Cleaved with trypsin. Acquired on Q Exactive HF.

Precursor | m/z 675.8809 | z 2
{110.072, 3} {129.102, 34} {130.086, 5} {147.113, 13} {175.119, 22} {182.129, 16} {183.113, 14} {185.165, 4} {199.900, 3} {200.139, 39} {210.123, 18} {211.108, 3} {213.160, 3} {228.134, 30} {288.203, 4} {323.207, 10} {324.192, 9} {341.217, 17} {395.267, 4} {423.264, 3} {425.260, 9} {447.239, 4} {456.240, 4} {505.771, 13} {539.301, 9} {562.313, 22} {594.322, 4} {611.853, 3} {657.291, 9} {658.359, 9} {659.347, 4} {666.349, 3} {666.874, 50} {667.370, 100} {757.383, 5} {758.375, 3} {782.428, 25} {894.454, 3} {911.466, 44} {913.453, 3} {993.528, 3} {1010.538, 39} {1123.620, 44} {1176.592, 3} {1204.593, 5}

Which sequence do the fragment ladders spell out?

With a charge of 2+, the precursor at m/z 675.8809 amounts to 1349.747 Da as a neutral molecule.

Starting from water plus a proton (19.018), the y series reads from the C-terminus:
y1 175.119: +156.101 = R
y2 288.203: +113.084 = L/I
y3 425.260: +137.057 = H
y4 539.301: +114.041 = N
y6 782.428: +243.127 = maybe D + K, or R + S; order not shown
y7 911.466: +129.038 = E
y8 1010.538: +99.072 = V
y9 1123.620: +113.082 = L/I
Final y -> MH+: 227.13 = maybe A + R, or L/I + N, or Q + V; order not shown

Take a proton (1.007) as the start and read the b series from the N-terminus:
b2 228.134: +227.127 = maybe A + R, or L/I + N, or Q + V; order not shown
b3 341.217: +113.083 = L/I

Putting the steps together: <gap 227.127>LVE<gap 243.127>NHLR. This is not a full sequence. Any L could be I.

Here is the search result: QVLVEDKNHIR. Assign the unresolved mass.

Gap 227.127 -> QV (227.127)
Gap 243.127 -> DK (243.122)
Calculated mass 1349.742 Da; observed 1349.747 Da.

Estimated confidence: very high
Interpreted peaks: 110.072 immonium H, 175.119 y1, 185.165 internal-VL-CO, 200.139 a2, 210.123 b2-H2O, 211.108 b2-NH3, 213.160 internal-VL, 228.134 b2, 288.203 y2, 323.207 b3-H2O, 324.192 b3-NH3, 341.217 b3, 423.264 b4-NH3, 425.260 y3, 447.239 y7-H2O 2+, 456.240 y7 2+, 505.771 y8 2+, 539.301 y4, 562.313 y9 2+, 611.853 y10 2+, 666.349 b6-H2O, 666.874 precursor-H2O 2+, 667.370 precursor-NH3 2+, 782.428 y6, 894.454 y7-NH3, 911.466 y7, 1010.538 y8, 1123.620 y9